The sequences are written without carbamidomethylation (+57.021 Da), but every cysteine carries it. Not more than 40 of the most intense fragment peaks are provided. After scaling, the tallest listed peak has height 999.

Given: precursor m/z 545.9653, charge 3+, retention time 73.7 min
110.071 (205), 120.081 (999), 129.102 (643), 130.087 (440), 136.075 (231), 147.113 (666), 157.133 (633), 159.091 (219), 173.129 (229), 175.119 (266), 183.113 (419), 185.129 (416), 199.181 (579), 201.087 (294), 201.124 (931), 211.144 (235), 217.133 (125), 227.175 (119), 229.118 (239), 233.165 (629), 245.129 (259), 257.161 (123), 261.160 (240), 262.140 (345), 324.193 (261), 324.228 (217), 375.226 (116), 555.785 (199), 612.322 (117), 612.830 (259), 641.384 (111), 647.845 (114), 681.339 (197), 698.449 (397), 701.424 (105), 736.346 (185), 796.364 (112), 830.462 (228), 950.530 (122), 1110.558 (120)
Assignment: EVLALCDHPLILDK (0.99)
Modified residues: only the fixed ones
Chemical formula: C73H122N18O22S
Theoretical neutral mass: 1634.8702 Da
Mass error: +2.4 ppm
Intensity explained: 42%
Bond coverage: 9 of 13
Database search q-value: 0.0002
Source protein: alanine transaminase (LOC101246035, A0A3Q7FWB5)
Order not fixed by the main ion series: E1-V2, D7-H8, P9-I11
Fragment matches:
110.07: imm(H)
129.10: y1-H2O
130.09: y1-NH3
147.11: y1
201.12: a2
229.12: b2
262.14: y2
324.19: b3-H2O
324.23: internal-PLI
375.23: y3
555.79: y9(2+)
612.32: y10(2+)
647.85: y11(2+)
698.45: y6
950.53: y8
1110.56: y9

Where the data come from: In terms of species, the sample is from Solanum lycopersicum. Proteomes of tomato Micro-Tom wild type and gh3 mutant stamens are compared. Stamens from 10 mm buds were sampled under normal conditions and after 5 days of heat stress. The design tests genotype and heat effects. Sample conditions: strain: Micro-Tom; material: stamens from 10 mm floral buds. Digest: trypsin. Instrument used: Q Exactive.